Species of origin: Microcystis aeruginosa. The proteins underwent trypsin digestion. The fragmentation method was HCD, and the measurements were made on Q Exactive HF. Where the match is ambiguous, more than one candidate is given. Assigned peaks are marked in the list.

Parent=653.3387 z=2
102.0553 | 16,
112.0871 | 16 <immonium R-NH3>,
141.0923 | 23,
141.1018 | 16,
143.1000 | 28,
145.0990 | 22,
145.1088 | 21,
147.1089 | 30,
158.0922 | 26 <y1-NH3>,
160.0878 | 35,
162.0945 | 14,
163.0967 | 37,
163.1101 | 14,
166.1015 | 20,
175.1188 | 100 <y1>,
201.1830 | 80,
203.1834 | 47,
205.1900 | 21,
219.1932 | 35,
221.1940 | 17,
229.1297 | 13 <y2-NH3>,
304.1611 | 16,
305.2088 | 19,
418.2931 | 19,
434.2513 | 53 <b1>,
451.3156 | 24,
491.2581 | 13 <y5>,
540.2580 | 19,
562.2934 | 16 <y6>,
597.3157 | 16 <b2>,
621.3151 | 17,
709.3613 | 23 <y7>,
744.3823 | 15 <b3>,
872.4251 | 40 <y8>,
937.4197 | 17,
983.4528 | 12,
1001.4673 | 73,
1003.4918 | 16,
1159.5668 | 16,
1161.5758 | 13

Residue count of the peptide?
It contains 9 residues.

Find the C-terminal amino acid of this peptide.
R = arginine.

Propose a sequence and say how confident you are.
(itraq8)-Q(deam)YFASGTAR, probability 0.99

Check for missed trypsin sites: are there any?
No missed cleavages.